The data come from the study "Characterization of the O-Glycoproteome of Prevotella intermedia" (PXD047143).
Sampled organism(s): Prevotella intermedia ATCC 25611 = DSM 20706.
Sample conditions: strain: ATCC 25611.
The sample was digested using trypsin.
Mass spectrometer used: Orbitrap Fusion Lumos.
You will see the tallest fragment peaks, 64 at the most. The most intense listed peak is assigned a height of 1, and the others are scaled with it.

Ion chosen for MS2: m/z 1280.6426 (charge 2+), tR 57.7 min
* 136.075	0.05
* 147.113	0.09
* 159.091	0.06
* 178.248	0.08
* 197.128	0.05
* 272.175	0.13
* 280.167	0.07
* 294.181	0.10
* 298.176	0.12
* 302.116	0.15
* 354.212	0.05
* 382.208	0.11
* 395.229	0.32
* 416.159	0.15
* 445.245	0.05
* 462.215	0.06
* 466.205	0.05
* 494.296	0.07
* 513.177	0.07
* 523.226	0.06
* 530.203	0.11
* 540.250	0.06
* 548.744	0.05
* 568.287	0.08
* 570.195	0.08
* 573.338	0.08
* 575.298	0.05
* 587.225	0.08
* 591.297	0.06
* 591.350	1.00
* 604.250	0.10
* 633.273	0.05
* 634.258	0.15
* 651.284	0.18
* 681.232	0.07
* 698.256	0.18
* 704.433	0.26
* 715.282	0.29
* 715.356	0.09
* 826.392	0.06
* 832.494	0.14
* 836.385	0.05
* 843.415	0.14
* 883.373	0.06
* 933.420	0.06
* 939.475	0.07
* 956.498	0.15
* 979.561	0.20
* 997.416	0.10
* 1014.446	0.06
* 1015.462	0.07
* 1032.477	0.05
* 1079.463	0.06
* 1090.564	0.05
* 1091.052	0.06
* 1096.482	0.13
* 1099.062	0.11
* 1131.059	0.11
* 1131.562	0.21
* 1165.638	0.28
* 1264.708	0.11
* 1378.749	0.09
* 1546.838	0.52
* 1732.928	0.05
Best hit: WIPGM(ox)NNGQPANVWFQLPVTFK (firm)
Mass error: -1.0 ppm; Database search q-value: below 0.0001; Stretches of unproven order: W1-I2, P3-Q9, P10-A11
Fragment annotation: 147.11 [y1 +K]; 294.18 [y2 +F]; 395.23 [y3 +T]; 494.30 [y4 +V]; 591.35 [y5 +P]; 704.43 [y6 +L]; 832.49 [y7 +Q]; 979.56 [y8 +F]; 1165.64 [y9 +W]; 1264.71 [y10 +V]; 1378.75 [y11 +N]; 1546.84 [y13 +PA]; 1131.06 [y20²⁺]; 1014.45 [b9]; 573.34 [y5-H2O]; 1099.06 [y20-CH4SO²⁺]; 997.42 [b9-NH3]; 272.18 [a2]; 197.13 [PV internal]; 280.17 [PVT-H2O internal]; 298.18 [PVT internal]; 302.12 [PGM(ox) internal]; 382.21 [PANV internal]; 416.16 [PGM(ox)N internal]; 445.25 [PVTF internal]; 462.22 [WFQ internal]; 530.20 [PGM(ox)NN internal]; 568.29 [PANVW internal]; 575.30 [WFQL internal]; 587.23 [PGM(ox)NNG internal]; 715.36 [PANVWF internal]; 159.09 [Imm-W]; 1131.56 [y20²⁺ 13C]